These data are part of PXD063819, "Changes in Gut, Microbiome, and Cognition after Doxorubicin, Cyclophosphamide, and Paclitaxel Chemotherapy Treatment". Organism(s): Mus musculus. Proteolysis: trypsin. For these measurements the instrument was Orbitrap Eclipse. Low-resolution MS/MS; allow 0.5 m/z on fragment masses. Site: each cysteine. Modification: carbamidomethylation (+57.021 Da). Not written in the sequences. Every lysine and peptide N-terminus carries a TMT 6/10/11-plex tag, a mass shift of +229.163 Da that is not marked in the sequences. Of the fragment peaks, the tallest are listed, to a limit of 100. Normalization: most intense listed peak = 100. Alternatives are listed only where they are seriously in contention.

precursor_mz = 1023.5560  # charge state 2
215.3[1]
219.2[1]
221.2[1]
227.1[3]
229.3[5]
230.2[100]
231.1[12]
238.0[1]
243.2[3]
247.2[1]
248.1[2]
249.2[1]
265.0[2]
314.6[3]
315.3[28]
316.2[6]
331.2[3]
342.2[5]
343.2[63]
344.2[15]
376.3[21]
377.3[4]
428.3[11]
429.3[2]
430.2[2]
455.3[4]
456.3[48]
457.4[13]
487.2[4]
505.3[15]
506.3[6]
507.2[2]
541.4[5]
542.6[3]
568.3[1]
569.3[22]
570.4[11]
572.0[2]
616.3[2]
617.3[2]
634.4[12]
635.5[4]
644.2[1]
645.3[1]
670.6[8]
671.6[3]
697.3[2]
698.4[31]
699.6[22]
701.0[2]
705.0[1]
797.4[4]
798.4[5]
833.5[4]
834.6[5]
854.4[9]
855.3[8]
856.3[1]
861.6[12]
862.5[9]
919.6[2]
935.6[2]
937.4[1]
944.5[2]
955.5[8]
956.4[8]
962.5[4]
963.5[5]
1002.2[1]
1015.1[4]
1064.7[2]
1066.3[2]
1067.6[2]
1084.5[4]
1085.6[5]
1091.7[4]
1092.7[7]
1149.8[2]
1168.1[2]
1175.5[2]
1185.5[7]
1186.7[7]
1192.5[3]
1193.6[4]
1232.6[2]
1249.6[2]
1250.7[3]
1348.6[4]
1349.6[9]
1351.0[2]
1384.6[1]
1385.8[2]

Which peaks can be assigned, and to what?
315.3 = a1, 343.2 = b1, 376.3 = y1, 377.3 = y1 iso1, 428.3 = a2, 456.3 = b2, 457.4 = b2 iso1, 505.3 = y2, 506.3 = y2 iso1, 541.4 = a3, 569.3 = b3, 570.4 = b3 iso1, 616.3 = y3-H2O, 634.4 = y3, 635.5 = y3 iso1, 698.4 = b4, 797.4 = y4, 833.5 = a5, 854.4 = y5, 861.6 = b5, 944.5 = b6-H2O, 955.5 = y6, 962.5 = b6, 1067.6 = y7-NH3, 1084.5 = y7, 1091.7 = b7, 1185.5 = y8, 1249.6 = b9, 1348.6 = y9

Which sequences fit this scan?
LLLEYTETGYEEK
Estimated confidence: confident, 99%
Other candidates: -

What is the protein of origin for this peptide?
Glutathione S-transferase Mu 6 (Gstm6, O35660), residues 19 to 31.

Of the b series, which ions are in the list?
b1, b2, b3, b4, b5, b6, b7 and b9.

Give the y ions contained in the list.
y1, y2, y3, y4, y5, y6, y7, y8 and y9.

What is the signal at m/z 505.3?
That peak, m/z 505.3, is y2: the last 2 residues (EK), charge 1+.